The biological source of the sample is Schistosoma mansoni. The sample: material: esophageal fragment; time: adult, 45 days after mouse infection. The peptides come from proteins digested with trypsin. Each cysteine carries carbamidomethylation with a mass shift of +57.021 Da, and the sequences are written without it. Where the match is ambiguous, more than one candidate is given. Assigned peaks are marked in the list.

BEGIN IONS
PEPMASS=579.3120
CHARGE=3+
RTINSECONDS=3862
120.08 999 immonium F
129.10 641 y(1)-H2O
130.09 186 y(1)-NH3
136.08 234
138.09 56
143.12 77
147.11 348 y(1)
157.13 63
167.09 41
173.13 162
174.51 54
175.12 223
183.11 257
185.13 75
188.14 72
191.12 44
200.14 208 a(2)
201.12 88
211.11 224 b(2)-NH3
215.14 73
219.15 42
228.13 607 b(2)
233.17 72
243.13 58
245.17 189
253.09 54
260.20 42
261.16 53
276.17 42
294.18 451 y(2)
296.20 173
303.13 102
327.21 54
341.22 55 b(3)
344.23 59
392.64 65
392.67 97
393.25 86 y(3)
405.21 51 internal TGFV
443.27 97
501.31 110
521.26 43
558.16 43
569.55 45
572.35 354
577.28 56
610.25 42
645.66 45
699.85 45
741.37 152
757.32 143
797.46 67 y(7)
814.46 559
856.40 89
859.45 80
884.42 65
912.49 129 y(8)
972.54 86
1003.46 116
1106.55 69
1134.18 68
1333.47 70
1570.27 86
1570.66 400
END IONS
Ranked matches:
1. LNLFAAGHDTGFVVFK, 99%
Formula: C83H122N20O21
Calculated monoisotopic mass: 1734.9093 Da
Precursor error: +2.8 ppm
Intensity explained: 42%
Bonds covered: 7 of 15
Source protein: Coatomer subunit alpha (A0A5K4F234)
Residues: 324-339
Neutral mass: 1734.914 Da